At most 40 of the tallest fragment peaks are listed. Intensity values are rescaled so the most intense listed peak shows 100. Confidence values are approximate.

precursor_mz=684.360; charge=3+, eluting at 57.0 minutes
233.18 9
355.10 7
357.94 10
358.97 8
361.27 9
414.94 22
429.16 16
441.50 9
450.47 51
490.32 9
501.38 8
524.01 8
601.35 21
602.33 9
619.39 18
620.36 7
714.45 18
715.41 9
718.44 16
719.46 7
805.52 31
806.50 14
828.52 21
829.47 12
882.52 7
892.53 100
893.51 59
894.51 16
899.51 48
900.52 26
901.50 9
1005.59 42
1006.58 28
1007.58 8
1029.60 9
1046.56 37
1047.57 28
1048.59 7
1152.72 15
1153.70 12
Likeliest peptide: KNSEAALNAFISSVEETLK (99%)
Modifications: none; Elemental formula: C89H147N23O32; Monoisotopic mass: 2050.0582 Da; Explained intensity: 87%
Fragment annotation: 892.53: y(8)+, 893.51: y(8)+ M+1, 450.47: b(9)++, 899.51: b(9)+, 1005.59: y(9)+, 1046.56: b(10)+, 805.52: y(7)+, 1047.57: b(10)+ M+1, 1006.58: y(9)+ M+1, 900.52: b(9)+ M+1, 414.94: b(8)++, 601.35: b(6)+, 828.52: b(8)+, 619.39: y(5)+, 714.45: b(7)+, 718.44: y(6)+, 1152.72: y(10)+, 806.50: y(7)+ M+1, 829.47: b(8)+ M+1, 1153.70: y(10)+ M+1, 357.94: b(7)++, 361.27: y(3)+, 441.50: b(9)-H2O++, 490.32: y(4)+, 715.41: b(7)+ M+1, 524.01: b(10)++, 719.46: y(6)+ M+1, 620.36: y(5)+ M+1, 882.52: b(9)-NH3+

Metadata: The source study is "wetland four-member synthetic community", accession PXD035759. Conditions of this sample: organism: Ruminiclostridium cellulolyticum + Desulfovibrio vulgaris + Methanospirillum hungatei + Methanosaeta concilii; strain: H10 + Hildenborough + JF-1 + GP6; material: cells (quad-culture cell pellet); medium: modified VM medium with 10 g/L cellulose. Proteins were subjected to digestion with trypsin. Tandem mass spectra were obtained on LTQ Orbitrap Elite by means of HCD fragmentation. MS2 resolution: low (0.5 m/z tolerance).